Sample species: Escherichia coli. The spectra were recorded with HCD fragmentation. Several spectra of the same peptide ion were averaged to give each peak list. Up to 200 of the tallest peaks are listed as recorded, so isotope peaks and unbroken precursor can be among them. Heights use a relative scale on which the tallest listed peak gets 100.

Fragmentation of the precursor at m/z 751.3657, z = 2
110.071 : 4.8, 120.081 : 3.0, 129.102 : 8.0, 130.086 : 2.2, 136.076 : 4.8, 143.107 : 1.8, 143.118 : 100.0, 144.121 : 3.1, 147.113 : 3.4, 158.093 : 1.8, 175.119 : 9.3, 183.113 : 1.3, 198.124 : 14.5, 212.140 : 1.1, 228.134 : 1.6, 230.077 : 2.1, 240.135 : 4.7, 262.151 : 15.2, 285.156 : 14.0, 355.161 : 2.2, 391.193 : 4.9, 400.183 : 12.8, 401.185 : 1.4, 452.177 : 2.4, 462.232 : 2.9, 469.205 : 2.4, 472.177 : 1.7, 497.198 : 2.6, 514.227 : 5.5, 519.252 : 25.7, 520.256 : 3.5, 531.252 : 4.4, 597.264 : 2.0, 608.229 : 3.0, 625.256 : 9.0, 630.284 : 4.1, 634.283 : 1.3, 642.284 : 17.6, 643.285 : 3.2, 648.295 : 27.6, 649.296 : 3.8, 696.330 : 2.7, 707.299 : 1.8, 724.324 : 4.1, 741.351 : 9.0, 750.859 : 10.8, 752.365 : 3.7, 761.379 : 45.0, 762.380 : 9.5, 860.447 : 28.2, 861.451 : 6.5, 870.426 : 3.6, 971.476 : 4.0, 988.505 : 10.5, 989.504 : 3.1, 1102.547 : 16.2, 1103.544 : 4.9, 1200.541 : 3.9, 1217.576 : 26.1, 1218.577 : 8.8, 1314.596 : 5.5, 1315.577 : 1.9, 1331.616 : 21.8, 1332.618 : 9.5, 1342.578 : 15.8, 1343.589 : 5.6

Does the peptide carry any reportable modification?
Yes. Reportable: carbamidomethylation on the N-terminus.

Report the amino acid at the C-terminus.
R, that is, arginine.

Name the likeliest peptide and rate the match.
- [+57.0215]-INDNQVIEGAESR (firm)

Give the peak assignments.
{"175.119": "y1 +R", "262.151": "y2 +S", "391.193": "y3 +E", "462.232": "y4 +A", "519.252": "y5 +G", "648.295": "y6 +E", "761.379": "y7 +I", "860.447": "y8 +V", "988.505": "y9 +Q", "1102.547": "y10 +N", "1217.576": "y11 +D", "1331.616": "y12 +N", "285.156": "b2 +[+57.0215]-IN", "400.183": "b3 +D", "514.227": "b4 +N", "642.284": "b5 +Q", "741.351": "b6 +V", "158.093": "y1-NH3", "630.284": "y6-H2O", "971.476": "y9-NH3", "1200.541": "y11-NH3", "1314.596": "y12-NH3", "497.198": "b4-NH3", "625.256": "b5-NH3", "724.324": "b6-NH3", "143.118": "a1", "228.134": "int(QV)", "230.077": "int(ND)", "472.177": "int(NDNQ)", "144.121": "a1 13C", "401.185": "b3 13C", "520.256": "y5 13C", "643.285": "b5 13C", "649.296": "y6 13C", "762.380": "y7 13C", "861.451": "y8 13C", "989.504": "y9 13C", "1103.544": "y10 13C", "1218.577": "y11 13C", "1332.618": "y12 13C"}

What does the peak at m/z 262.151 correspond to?
The peak at m/z 262.151 is assigned to y2, which represents the last 2 residues (SR), charge 1+.

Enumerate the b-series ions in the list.
b2, b3, b4, b5 and b6.